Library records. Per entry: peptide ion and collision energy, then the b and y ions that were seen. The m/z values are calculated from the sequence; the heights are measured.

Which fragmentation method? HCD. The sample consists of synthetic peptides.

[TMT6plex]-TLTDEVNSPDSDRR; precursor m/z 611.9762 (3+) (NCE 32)
166.114 / 999 [y2++] | 175.119 / 125 [y1] | 267.143 / 437 [y4++] |
331.220 / 125 [y2] | 373.183 / 125 [y6++] | 416.699 / 62 [y7++] |
523.255 / 187 [y9++] | 587.776 / 312 [y10++] | 660.377 / 437 [b4] |
745.359 / 62 [y6] | 789.419 / 437 [b5] | 830.405 / 62 [b13++] |
888.488 / 187 [b6] | 1002.531 / 62 [b7] | 1301.642 / 62 [b10] |
1503.703 / 125 [y13]

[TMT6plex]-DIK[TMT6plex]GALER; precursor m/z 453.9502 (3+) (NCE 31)
175.119 / 999 [y1] | 304.162 / 20 [y2] | 345.197 / 180 [b1] |
408.273 / 90 [b3++] | 417.246 / 20 [y3] | 436.784 / 130 [b4++] |
451.785 / 60 [y6++] | 472.302 / 380 [b5++] | 488.283 / 10 [y4] |
508.327 / 300 [y7++] | 528.845 / 360 [b6++] | 545.304 / 30 [y5] |
593.366 / 639 [b7++]

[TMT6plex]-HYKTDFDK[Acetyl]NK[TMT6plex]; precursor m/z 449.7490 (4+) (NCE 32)
245.663 / 20 [y2++] | 329.697 / 130 [b3++] | 330.716 / 60 [y3++] |
376.276 / 999 [y1] | 380.221 / 70 [b4++] | 437.735 / 639 [b5++] |
490.319 / 899 [y2] | 511.269 / 320 [b6++] | 568.782 / 919 [b7++] |
653.835 / 210 [b8++] | 660.424 / 30 [y3]